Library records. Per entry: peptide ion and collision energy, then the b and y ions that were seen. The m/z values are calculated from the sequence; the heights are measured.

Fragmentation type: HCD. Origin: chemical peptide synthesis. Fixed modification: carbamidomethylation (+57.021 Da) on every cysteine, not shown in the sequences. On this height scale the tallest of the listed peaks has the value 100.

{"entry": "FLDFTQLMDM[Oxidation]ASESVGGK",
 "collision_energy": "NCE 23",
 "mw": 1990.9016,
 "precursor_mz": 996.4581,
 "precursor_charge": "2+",
 "mz_array": [204.134, 261.160, 360.224, 376.187, 447.256, 523.255, 576.299, 624.303, 663.331, 734.368, 735.334, 752.361, 808.868, 865.445, 866.384, 881.403, 1127.471, 1240.555, 1368.613, 1469.661],
 "intensity_array": [11.1, 100.0, 22.2, 22.2, 44.4, 11.1, 22.2, 22.2, 33.3, 33.3, 22.2, 33.3, 22.2, 55.6, 22.2, 22.2, 100.0, 66.7, 33.3, 22.2],
 "ann": ["y2", "b2", "y4", "b3", "y5", "b4", "y6", "b5", "y7", "y8", "y14(2+)", "b6", "y15(2+)", "b7", "y16(2+)", "y9", "y11", "y12", "y13", "y14"]}

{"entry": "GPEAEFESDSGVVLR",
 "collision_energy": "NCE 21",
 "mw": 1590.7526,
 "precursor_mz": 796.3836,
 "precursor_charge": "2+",
 "mz_array": [155.081, 175.119, 284.124, 288.203, 355.161, 387.271, 484.204, 486.340, 543.361, 630.393, 631.272, 654.825, 719.346, 745.420, 760.315, 767.873, 832.452, 847.347, 961.495, 1049.406, 1106.427, 1108.563, 1205.496, 1237.606, 1304.564, 1308.643, 1417.648, 1437.686],
 "intensity_array": [14.0, 20.0, 36.0, 25.0, 33.0, 43.0, 70.0, 5.0, 17.0, 26.0, 44.0, 2.0, 4.0, 25.0, 45.0, 8.0, 81.0, 14.0, 72.0, 7.0, 4.0, 100.0, 22.0, 43.0, 14.0, 25.0, 10.0, 5.0],
 "ann": ["b2", "y1", "b3", "y2", "b4", "y3", "b5", "y4", "y5", "y6", "b6", "y12(2+)", "y13(2+)", "y7", "b7", "y14(2+)", "y8", "b8", "y9", "b10", "b11", "y10", "b12", "y11", "b13", "y12", "b14", "y13"]}

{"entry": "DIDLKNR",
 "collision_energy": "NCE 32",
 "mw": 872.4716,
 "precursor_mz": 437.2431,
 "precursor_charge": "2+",
 "mz_array": [175.119, 229.118, 265.674, 289.162, 323.188, 344.145, 379.730, 417.257, 530.341, 645.368],
 "intensity_array": [36.0, 26.0, 11.0, 12.0, 20.0, 14.0, 9.0, 36.0, 35.0, 100.0],
 "ann": ["y1", "b2", "y4(2+)", "y2", "y5(2+)", "b3", "y6(2+)", "y3", "y4", "y5"]}

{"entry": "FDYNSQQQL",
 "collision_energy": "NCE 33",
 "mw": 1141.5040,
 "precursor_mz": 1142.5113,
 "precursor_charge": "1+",
 "mz_array": [132.102, 260.160, 263.103, 388.219, 426.166, 516.278, 540.209, 627.241, 755.299, 883.358, 1011.417],
 "intensity_array": [17.0, 36.0, 86.0, 37.0, 73.0, 7.0, 70.0, 100.0, 58.0, 44.0, 10.0],
 "ann": ["y1", "y2", "b2", "y3", "b3", "y4", "b4", "b5", "b6", "b7", "b8"]}

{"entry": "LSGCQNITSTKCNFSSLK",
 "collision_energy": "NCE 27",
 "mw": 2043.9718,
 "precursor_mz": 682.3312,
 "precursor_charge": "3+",
 "mz_array": [147.113, 201.123, 258.145, 260.197, 418.175, 586.292, 636.816, 660.277, 693.358, 732.832, 750.380, 773.361, 814.409, 855.403, 894.424, 922.935, 966.451, 983.498, 1171.578, 1272.625],
 "intensity_array": [5.4, 25.8, 3.2, 4.3, 3.2, 9.7, 22.6, 6.5, 9.7, 2.1, 21.5, 3.2, 26.9, 8.6, 12.9, 94.6, 100.0, 2.1, 4.3, 6.5],
 "ann": ["y1", "b2", "b3", "y2", "b4", "y10(2+)", "y11(2+)", "b6", "y12(2+)", "b13(2+)", "y13(2+)", "b7", "y14(2+)", "y7", "y15(2+)", "y16(2+)", "y17(2+)", "y8", "y10", "y11"]}

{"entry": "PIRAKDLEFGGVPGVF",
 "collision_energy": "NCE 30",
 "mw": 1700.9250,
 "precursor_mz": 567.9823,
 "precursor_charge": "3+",
 "mz_array": [166.086, 211.144, 265.155, 322.176, 367.245, 419.229, 438.282, 462.269, 535.803, 564.314, 566.377, 592.825, 632.340, 642.359, 681.404, 690.885, 719.396, 768.930, 794.488, 923.531, 1070.599, 1127.621, 1184.642, 1283.711],
 "intensity_array": [100.0, 3.0, 8.0, 1.0, 3.0, 21.0, 2.0, 10.0, 4.0, 2.0, 2.0, 17.0, 1.0, 62.0, 4.0, 6.0, 68.0, 16.0, 3.0, 9.0, 2.0, 2.0, 2.0, 11.0],
 "ann": ["y1", "b2", "y2", "y3", "b3", "y4", "b4", "b8(2+)", "b9(2+)", "b10(2+)", "b5", "b11(2+)", "y7", "b12(2+)", "b6", "b13(2+)", "b14(2+)", "b15(2+)", "b7", "b8", "b9", "b10", "b11", "b12"]}

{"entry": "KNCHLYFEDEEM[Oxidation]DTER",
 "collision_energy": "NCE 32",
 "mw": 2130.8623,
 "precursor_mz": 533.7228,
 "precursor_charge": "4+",
 "mz_array": [175.119, 270.621, 304.162, 327.163, 334.139, 403.176, 405.209, 408.695, 482.229, 520.236, 540.235, 546.750, 604.264, 653.319, 667.272, 668.785, 733.306, 796.314, 816.382, 963.451, 1092.493, 1207.520],
 "intensity_array": [26.0, 5.0, 20.0, 13.0, 11.0, 2.0, 50.0, 17.0, 18.0, 100.0, 33.0, 18.0, 81.0, 22.0, 40.0, 34.0, 11.0, 5.0, 20.0, 5.0, 5.0, 4.0],
 "ann": ["y1", "b4(2+)", "y2", "b5(2+)", "y5(2+)", "b3", "y3", "b6(2+)", "b7(2+)", "y4", "b4", "b8(2+)", "b9(2+)", "b5", "y5", "b10(2+)", "b11(2+)", "y6", "b6", "b7", "b8", "b9"]}

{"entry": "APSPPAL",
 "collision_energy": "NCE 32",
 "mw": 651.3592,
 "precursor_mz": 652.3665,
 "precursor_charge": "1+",
 "mz_array": [169.097, 203.139, 256.129, 300.192, 353.182, 397.245, 450.235, 484.277, 521.272, 581.329],
 "intensity_array": [7.0, 1.0, 3.0, 15.0, 9.0, 100.0, 1.0, 6.0, 3.0, 3.0],
 "ann": ["b2", "y2", "b3", "y3", "b4", "y4", "b5", "y5", "b6", "y6"]}

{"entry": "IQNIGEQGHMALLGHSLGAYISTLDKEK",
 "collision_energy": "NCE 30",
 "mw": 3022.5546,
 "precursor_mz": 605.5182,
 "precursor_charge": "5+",
 "mz_array": [147.113, 202.629, 242.150, 276.155, 316.684, 356.193, 367.208, 404.250, 410.724, 467.266, 469.277, 519.277, 612.827, 619.653, 632.361, 643.332, 712.885, 728.721, 731.877, 733.409, 735.381, 747.728, 781.415, 790.414, 809.925, 820.441, 840.421, 843.923, 852.436, 866.467, 933.525, 958.528, 964.494, 1024.048, 1096.589, 1224.647, 1337.731],
 "intensity_array": [11.0, 2.0, 65.0, 8.0, 3.0, 25.0, 9.0, 16.0, 18.0, 8.0, 3.0, 30.0, 7.0, 4.0, 30.0, 11.0, 8.0, 4.0, 4.0, 39.0, 3.0, 7.0, 7.0, 3.0, 11.0, 100.0, 3.0, 21.0, 56.0, 7.0, 16.0, 7.0, 18.0, 4.0, 12.0, 16.0, 3.0],
 "ann": ["y1", "y3(2+)", "b2", "y2", "y5(2+)", "b3", "y6(2+)", "y3", "y7(2+)", "y8(2+)", "b4", "y4", "y11(2+)", "b18(3+)", "y5", "b19(3+)", "y13(2+)", "y20(3+)", "b14(2+)", "y6", "b21(3+)", "y21(3+)", "y14(2+)", "y22(3+)", "y15(2+)", "y7", "b8", "b16(2+)", "y24(3+)", "y16(2+)", "y8", "y18(2+)", "b19(2+)", "y19(2+)", "y9", "y11", "y12"]}

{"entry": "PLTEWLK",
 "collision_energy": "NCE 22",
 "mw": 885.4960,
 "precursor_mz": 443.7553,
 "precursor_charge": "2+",
 "mz_array": [147.113, 211.144, 260.197, 312.192, 441.234, 446.276, 575.319, 627.314, 676.366, 740.398, 789.451],
 "intensity_array": [13.0, 32.0, 4.0, 4.0, 5.0, 9.0, 6.0, 6.0, 100.0, 6.0, 42.0],
 "ann": ["y1", "b2", "y2", "b3", "b4", "y3", "y4", "b5", "y5", "b6", "y6"]}